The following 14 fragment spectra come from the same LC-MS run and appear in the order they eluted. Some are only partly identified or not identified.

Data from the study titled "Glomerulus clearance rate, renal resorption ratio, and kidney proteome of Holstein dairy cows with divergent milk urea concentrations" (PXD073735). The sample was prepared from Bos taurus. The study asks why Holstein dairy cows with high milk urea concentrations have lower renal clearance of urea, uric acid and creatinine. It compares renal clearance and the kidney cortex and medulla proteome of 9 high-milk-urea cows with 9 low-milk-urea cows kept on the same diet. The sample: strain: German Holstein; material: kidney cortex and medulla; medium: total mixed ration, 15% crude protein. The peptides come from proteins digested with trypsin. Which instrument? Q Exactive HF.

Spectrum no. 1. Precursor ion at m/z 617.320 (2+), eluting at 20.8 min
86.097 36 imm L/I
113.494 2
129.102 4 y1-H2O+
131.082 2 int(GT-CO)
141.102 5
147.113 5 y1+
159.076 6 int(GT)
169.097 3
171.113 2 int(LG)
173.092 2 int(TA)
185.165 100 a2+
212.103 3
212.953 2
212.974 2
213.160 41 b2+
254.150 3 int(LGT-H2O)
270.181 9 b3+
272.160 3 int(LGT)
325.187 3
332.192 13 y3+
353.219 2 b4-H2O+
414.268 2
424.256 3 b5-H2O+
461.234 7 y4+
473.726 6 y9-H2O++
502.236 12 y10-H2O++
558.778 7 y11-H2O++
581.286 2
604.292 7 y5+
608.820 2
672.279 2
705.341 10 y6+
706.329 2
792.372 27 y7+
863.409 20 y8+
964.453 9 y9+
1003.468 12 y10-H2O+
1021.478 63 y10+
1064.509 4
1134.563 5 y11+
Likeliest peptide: VLGTASTE[Methyl]EGQK - 85%
Elemental formula: C51H88N14O21
Intensity explained: 92%
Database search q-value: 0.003
Organism: Bos taurus
Precursor neutral mass: 1232.625 Da

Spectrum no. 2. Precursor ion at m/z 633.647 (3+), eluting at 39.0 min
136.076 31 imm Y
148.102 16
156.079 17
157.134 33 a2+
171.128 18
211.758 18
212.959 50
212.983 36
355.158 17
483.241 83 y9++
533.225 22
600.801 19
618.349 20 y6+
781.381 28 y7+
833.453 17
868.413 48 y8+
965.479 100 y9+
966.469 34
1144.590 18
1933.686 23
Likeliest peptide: ALQAAYGTSAPSM[Dioxidation]TSAALR - 40%
Precursor neutral mass: 1897.919 Da

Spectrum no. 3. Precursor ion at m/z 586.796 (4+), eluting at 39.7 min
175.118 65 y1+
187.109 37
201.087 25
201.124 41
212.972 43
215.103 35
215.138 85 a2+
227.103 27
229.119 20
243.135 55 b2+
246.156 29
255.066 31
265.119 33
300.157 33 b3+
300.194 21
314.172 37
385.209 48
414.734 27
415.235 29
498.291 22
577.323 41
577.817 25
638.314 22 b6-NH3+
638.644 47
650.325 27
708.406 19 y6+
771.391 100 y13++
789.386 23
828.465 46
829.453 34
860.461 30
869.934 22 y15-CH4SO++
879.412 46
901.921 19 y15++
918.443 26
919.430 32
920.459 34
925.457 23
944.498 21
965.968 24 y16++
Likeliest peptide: IEGIQNM[Oxidation]PNVRDHDASVYLR picked at isotope +1 - 90%
Elemental formula: C99H159N31O33S
Intensity explained: 32%
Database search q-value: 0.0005
Organism: Bos taurus
Precursor neutral mass: 2343.155 Da (M+1 peak)

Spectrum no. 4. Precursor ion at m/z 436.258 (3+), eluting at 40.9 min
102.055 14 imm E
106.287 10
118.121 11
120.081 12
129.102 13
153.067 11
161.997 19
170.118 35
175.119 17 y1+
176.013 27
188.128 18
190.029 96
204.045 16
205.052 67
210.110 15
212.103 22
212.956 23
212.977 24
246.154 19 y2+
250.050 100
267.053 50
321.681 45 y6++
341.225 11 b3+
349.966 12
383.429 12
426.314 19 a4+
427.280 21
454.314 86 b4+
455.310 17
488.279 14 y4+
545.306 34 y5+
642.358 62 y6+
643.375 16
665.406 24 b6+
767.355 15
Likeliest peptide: RLALPNPGLEAR - 99%
Elemental formula: C57H99N19O16
Intensity explained: 34%
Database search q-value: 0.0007
Organism: Bos taurus
Precursor neutral mass: 1305.752 Da
Cleavage: one end was not made by the enzyme

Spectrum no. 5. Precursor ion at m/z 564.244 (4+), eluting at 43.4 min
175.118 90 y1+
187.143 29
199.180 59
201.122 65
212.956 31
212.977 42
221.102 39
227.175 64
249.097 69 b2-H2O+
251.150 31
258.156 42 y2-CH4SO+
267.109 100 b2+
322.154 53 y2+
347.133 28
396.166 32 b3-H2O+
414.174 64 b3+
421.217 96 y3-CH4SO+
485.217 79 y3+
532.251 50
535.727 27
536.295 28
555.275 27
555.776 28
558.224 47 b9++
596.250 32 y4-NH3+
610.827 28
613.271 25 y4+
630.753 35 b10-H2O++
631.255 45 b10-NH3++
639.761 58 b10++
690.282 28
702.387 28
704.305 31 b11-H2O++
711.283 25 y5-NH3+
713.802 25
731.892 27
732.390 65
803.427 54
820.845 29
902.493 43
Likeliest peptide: EHFYATNDHYFVDQYM[Oxidation]R picked at isotope +2 - 99%
Elemental formula: C102H134N26O31S
Intensity explained: 51%
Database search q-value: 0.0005
Organism: Bos taurus
Precursor neutral mass: 2252.947 Da (M+2 peak)

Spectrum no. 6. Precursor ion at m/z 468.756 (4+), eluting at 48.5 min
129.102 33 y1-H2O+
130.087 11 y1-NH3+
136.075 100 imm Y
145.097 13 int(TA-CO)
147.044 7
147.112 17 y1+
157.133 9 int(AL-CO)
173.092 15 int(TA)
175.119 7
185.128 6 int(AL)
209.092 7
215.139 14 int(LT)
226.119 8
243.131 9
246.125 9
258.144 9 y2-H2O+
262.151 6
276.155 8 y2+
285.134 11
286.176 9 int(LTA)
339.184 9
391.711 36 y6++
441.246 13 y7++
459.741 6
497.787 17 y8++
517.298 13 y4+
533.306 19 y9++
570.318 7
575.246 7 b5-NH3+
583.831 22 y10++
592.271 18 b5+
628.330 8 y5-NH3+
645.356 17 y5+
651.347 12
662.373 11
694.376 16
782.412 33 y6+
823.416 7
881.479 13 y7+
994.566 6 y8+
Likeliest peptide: YNKGELTALVHQLQEK picked at isotope +1 - 99%
Elemental formula: C83H135N23O26
Intensity explained: 78%
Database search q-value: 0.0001
Organism: Bos taurus
Precursor neutral mass: 1870.995 Da (M+1 peak)

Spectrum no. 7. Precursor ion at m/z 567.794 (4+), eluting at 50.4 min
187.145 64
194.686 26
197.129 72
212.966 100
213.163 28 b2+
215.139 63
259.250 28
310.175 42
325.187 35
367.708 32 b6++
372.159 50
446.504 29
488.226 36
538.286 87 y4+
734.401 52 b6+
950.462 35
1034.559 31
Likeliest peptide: IVSRMFADGKVWSYSYLDK picked at isotope +3 - 55%; alternatively EIM[Oxidation]DDKTLNIKTDPVDIYK picked at isotope +1 - 15%
Different peptides fit this precursor.
Precursor neutral mass: 2267.147 Da (M+3 peak)

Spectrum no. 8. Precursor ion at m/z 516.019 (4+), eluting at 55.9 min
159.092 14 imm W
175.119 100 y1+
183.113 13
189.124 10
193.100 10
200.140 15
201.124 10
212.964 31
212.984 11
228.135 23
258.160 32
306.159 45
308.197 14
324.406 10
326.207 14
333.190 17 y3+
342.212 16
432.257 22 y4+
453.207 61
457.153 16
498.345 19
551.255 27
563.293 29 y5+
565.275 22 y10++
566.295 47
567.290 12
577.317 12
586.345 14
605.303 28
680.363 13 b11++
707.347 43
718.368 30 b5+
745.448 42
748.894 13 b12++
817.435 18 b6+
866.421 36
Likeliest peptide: DRFWLVIKEDGHMVTGR picked at isotope +2 - 99%
Elemental formula: C92H143N27O25S
Intensity explained: 31%
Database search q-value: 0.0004
Organism: Bos taurus
Precursor neutral mass: 2060.047 Da (M+2 peak)

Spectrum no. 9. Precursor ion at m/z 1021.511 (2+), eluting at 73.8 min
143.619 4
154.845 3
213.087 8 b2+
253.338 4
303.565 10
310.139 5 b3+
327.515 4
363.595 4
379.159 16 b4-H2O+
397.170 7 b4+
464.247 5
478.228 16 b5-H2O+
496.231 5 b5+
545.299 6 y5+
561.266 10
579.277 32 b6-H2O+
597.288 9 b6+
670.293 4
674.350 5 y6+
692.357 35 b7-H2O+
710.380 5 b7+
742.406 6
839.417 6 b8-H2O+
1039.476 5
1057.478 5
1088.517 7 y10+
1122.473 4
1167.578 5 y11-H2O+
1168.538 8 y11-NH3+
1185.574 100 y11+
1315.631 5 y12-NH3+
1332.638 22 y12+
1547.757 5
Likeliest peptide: [Formyl]-SPPSVTLFPPSTEELNGNK - 90%
Elemental formula: C90H140N22O32
Intensity explained: 81%
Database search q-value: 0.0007
Precursor neutral mass: 2041.007 Da

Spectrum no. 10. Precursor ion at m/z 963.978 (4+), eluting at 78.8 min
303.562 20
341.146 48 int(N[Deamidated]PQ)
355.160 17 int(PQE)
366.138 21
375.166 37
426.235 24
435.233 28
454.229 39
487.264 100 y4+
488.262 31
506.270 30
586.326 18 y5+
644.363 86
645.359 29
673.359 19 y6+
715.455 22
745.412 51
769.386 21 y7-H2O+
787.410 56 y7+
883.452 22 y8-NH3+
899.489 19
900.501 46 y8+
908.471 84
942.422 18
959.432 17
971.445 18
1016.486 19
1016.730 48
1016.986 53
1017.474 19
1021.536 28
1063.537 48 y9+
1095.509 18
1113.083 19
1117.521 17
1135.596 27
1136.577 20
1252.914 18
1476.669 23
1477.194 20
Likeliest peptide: ELDILLQDTTKEPSDLPYN[Deamidated]PQETFYINSVPNTR picked at isotope +1 - 30%; alternatively ELDILLQDTTKEPSDLPYNPQETFYINSVPNTR picked at isotope +2 - 10%; alternatively ELDILLQDTTKEPSDLPYNPQ[Deamidated]ETFYINSVPNTR picked at isotope +1 - 10%; alternatively ELDILLQ[Deamidated]DTTKEPSDLPYNPQETFYINSVPNTR picked at isotope +1 - 10%
Deamidation and a 13C precursor both add about 1 Da.
Precursor neutral mass: 3851.883 Da (M+1 peak)

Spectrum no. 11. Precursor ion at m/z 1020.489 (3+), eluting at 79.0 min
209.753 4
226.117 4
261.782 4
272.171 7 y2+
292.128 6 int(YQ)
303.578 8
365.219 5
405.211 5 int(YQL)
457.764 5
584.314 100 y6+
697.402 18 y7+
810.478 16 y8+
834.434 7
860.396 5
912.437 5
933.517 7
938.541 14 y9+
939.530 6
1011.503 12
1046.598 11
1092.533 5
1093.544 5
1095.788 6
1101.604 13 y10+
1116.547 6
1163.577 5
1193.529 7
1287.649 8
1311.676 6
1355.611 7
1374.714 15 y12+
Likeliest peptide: VSITC[Propionamide]SGSSSNVGN[Deamidated]GYVSWYQLIPGSAPR picked at isotope +1 - 80%; alternatively VSITC[Propionamide]SGSSSN[Deamidated]VGNGYVSWYQLIPGSAPR picked at isotope +1 - 10%
Precursor neutral mass: 3058.445 Da (M+1 peak)

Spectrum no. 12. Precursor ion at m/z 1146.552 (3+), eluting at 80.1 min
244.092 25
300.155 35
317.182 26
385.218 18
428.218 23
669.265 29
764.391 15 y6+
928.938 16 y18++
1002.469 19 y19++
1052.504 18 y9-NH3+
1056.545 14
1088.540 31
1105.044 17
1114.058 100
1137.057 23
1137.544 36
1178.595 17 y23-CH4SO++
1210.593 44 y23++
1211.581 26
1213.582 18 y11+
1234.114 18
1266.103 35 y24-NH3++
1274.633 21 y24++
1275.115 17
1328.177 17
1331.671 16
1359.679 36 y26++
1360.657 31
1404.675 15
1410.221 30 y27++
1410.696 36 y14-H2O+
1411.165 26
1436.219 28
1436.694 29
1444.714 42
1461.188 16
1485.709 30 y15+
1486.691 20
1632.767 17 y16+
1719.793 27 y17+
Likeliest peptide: LSDQC[Propionamide]TGLQGFLVFHSFGGGTGSGFTSLLM[Oxidation]ER picked at isotope +1 - 85%
Elemental formula: C151H230N40O48S2
Intensity explained: 36%
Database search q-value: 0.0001
Organism: Bos taurus
Precursor neutral mass: 3436.634 Da (M+1 peak)

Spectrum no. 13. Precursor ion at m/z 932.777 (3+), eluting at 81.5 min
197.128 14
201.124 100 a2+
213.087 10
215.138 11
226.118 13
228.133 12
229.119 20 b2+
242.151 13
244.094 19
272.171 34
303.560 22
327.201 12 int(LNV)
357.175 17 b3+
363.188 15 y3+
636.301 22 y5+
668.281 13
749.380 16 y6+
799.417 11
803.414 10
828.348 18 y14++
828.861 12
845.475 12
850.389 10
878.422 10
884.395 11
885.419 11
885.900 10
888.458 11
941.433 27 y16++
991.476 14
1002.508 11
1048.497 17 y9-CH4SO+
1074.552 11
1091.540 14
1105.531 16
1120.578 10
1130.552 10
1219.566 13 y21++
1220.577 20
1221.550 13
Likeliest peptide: DLQDDLNVIIFSDHGM[Oxidation]TDISWTDK picked at isotope +2 - 80%
Precursor neutral mass: 2795.309 Da (M+2 peak)

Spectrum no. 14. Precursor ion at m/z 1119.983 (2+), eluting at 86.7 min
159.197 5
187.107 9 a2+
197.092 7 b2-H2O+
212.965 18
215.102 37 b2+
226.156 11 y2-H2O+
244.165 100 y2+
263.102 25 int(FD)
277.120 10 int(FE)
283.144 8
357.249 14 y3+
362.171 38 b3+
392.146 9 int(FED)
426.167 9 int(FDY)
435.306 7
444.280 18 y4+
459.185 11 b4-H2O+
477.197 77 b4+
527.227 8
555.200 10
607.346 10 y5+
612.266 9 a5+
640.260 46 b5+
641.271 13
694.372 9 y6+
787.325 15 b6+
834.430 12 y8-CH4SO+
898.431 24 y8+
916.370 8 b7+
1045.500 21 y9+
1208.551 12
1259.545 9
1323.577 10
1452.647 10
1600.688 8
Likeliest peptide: [Formyl]-SVFDYFEDYFGM[Oxidation]SYSLPK - 90%
Elemental formula: C106H139N19O33S
Intensity explained: 82%
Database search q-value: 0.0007
Organism: Bos taurus
Precursor neutral mass: 2237.951 Da